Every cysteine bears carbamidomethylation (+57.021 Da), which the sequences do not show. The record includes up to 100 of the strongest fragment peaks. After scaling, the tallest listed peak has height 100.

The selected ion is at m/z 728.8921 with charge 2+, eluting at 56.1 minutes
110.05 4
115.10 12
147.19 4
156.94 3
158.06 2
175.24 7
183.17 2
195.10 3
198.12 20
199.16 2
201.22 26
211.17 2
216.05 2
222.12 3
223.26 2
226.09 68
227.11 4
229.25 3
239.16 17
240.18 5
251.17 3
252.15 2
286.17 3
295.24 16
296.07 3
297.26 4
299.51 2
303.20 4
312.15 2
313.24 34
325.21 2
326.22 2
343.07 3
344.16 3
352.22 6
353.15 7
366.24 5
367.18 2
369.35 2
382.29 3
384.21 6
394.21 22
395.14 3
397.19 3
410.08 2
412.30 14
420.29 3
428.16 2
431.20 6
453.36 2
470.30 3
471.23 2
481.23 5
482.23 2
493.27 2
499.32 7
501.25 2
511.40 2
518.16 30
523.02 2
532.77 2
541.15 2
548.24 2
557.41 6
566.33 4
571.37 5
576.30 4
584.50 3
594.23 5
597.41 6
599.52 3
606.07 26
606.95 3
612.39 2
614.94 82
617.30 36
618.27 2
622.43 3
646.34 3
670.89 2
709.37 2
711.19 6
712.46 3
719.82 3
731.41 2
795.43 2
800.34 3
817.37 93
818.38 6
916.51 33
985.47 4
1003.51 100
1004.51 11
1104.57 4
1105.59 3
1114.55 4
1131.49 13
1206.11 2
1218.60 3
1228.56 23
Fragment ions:
303.20 → y2 +QR
431.20 → y3 +Q
518.16 → y4 +S
617.30 → y5 +V
817.37 → y7 +SI
916.51 → y8 +V
1003.51 → y9 +S
1131.49 → y10 +Q
1228.56 → y11 +P
614.94 → y11++
326.22 → b3 +DIP
286.17 → y2-NH3
501.25 → y4-NH3
712.46 → y6-H2O
985.47 → y9-H2O
1114.55 → y10-NH3
606.07 → y11-H2O++
211.17 → b2-H2O
201.22 → a2
618.27 → y5 isotope
818.38 → y7 isotope
1004.51 → y9 isotope
Candidate peptides:
* DIPQSVSIVSQQR [0.99]
Mods: none
Theoretical neutral mass: 1455.7682 Da
Precursor mass error: +1.0 ppm
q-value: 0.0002
Precursor neutral mass: 1455.770 Da

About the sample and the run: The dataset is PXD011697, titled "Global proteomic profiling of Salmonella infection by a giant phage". Derived from Salmonella phage SPN3US. Recorded for this sample: material: cells; medium: M9CA medium with glucose. Protein digestion was performed with trypsin. The measurements were made on Orbitrap Fusion Lumos. Fragments were measured at unit resolution, so match them within 0.5 m/z.